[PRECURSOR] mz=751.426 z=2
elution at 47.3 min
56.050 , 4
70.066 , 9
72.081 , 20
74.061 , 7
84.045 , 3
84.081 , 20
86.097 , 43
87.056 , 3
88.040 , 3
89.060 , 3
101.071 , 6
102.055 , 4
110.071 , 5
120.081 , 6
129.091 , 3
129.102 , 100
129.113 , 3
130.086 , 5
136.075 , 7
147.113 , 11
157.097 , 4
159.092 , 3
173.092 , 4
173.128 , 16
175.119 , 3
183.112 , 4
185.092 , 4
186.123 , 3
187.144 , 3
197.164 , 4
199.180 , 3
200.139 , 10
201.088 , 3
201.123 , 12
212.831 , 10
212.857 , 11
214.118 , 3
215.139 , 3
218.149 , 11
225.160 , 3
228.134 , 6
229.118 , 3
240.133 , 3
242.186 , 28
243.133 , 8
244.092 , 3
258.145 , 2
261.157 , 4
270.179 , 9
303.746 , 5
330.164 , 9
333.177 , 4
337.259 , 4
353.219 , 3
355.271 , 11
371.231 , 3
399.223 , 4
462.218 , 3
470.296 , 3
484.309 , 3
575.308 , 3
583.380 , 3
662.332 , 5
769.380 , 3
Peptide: LKIEVGTVSLEDAK
Chance of being right: 99%
Lower-ranked matches: none close
Modifications: none
Formula: C66H116N16O23
Intensity explained: 66%
Residues whose order the peaks leave open: L1-K2, G6-T7
Peaks accounted for: 129.102 -> y1-18 | 86.097 -> imm L/I | 242.186 -> b2 | 84.081 -> imm K-17 | 72.081 -> imm V | 201.123 -> y2-17 | 355.271 -> b3 | 147.113 -> y1 | 218.149 -> y2 | 200.139 -> y2-18 | 330.164 -> int(SLE) | 74.061 -> imm T | 130.086 -> y1-17 | 662.332 -> y6 | 102.055 -> imm E | 399.223 -> int(IEVG) | 337.259 -> b3-18 | 333.177 -> y3 | 84.045 -> imm E-18 | 225.160 -> b2-17 | 484.309 -> b4 | 575.308 -> y5 | 462.218 -> y4 | 88.040 -> imm D | 240.133 -> int(VGT-18) | 583.380 -> b5 | 470.296 -> int(KIEV) | 371.231 -> b7^2 | 258.145 -> int(VGT)

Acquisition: Sample origin: Fructobacillus tropaeoli. The sample: strain: CRL 2034; material: cell-free extract; medium: MRSf; time: 24 h growth; extract: size-exclusion chromatography selenium peak fraction, trypsin digest. The proteins were cleaved with trypsin. Acquisition details: instrument Q Exactive HF, fragmentation HCD.